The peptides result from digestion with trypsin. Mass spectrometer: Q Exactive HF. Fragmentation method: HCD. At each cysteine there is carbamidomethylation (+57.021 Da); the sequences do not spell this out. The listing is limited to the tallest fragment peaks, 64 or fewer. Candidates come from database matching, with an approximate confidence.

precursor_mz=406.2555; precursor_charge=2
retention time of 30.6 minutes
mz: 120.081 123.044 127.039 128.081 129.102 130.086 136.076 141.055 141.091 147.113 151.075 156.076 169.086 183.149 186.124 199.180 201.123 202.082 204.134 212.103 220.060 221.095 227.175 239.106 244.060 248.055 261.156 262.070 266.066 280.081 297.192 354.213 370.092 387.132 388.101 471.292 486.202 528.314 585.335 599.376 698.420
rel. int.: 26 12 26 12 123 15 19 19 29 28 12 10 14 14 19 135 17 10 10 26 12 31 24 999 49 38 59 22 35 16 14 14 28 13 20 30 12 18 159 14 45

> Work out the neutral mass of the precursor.
Subtract 1.00728 from the m/z and multiply the result by 2: 810.496 Da.

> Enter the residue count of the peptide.
The peptide is 9 residues long.

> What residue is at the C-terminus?
Lysine, symbol K.

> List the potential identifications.
LLGGPLGGK
Conf.: confident
Could also be: none

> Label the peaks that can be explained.
m/z 585.335: y7
m/z 199.180: a2
m/z 129.102: y1-H2O
m/z 261.156: y3
m/z 698.420: y8
m/z 471.292: y5
m/z 147.113: y1
m/z 212.103: int GGP
m/z 227.175: b2
m/z 186.124: y2-H2O
m/z 528.314: y6
m/z 130.086: y1-NH3
m/z 204.134: y2

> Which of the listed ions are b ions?
b2.